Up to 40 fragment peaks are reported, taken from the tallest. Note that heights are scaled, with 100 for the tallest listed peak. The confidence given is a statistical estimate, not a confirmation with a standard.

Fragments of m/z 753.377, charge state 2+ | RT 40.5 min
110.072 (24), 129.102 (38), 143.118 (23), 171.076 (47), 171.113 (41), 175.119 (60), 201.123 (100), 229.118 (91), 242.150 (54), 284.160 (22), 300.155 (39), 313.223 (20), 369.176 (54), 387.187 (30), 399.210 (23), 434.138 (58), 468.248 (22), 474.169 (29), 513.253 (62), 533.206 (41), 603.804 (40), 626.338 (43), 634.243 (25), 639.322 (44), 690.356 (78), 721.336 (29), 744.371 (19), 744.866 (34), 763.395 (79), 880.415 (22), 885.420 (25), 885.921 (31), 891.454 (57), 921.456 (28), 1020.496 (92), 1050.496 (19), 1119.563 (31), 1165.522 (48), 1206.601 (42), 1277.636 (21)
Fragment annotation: {"110.07": "imm H", "175.12": "y(1)", "201.12": "a(2)", "229.12": "b(2)", "300.16": "b(3)", "369.18": "b(4)-H2O", "387.19": "b(4)", "399.21": "y(3)", "468.25": "b(5)-H2O", "513.25": "y(4)", "603.80": "y(10)++", "626.34": "y(5)", "639.32": "y(11)++", "744.37": "parent-H2O++", "744.87": "parent-NH3++", "763.40": "y(6)", "880.42": "b(8)", "891.45": "y(7)", "1020.50": "y(8)", "1119.56": "y(9)", "1206.60": "y(10)", "1277.64": "y(11)"}
Top hit: DLASVEQHINSHR [almost certain]
PTMs: none
Molecular formula: C62H100N22O22
Cleavages seen: 10 of 12
From protein: Desmoplakin (DSP, P15924)
Organism: Homo sapiens
Precursor neutral mass: 1504.739 Da
Peptide ends: one end was not made by the enzyme

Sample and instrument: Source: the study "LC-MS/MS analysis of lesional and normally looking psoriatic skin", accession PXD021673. Sample: Homo sapiens. Conditions of this sample: material: healthy skin; clinical group: healthy volunteer. Protease used: trypsin. Acquisition: HCD on Q Exactive.